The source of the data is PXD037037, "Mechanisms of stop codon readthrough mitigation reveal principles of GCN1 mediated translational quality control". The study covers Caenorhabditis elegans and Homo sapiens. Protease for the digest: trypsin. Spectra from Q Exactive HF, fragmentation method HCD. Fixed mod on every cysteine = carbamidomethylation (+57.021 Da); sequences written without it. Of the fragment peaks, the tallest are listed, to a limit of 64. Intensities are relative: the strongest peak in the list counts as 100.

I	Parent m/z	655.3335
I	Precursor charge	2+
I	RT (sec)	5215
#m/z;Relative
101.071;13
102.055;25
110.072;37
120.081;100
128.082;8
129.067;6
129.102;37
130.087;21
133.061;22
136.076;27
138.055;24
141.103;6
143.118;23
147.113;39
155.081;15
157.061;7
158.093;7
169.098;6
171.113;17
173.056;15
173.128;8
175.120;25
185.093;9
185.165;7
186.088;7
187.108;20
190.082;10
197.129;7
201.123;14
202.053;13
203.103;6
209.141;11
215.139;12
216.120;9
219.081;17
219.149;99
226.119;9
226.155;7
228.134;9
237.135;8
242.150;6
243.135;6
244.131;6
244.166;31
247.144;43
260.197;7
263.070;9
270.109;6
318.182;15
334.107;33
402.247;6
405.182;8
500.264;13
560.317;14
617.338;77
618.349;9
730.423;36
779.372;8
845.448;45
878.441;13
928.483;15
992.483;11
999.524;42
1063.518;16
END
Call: FVAM[Oxidation]DLGGTNLR [confident, 99%]
Modified residues: oxidation on M4
Theoretical neutral mass: 1308.6496 Da
Explained intensity: 48%
Cleavages seen: 8 of 11
Measured neutral mass: 1308.652 Da
Order not shown by the fragments: F1-V2, G8-T9, N10-L11
Matched peaks: Imm-F at 120.081, a2 at 219.149, y6 at 617.338, y8 at 845.448, b2 at 247.144, y10-CH4SO at 999.524, y7 at 730.423, int(AM[Oxidation]D) at 334.107, y1 at 175.120, y10 at 1063.518, b3 at 318.182, y9-CH4SO at 928.483, y5 at 560.317, y9 at 992.483, int(LGG) at 228.134, y1-NH3 at 158.093, y3 at 402.247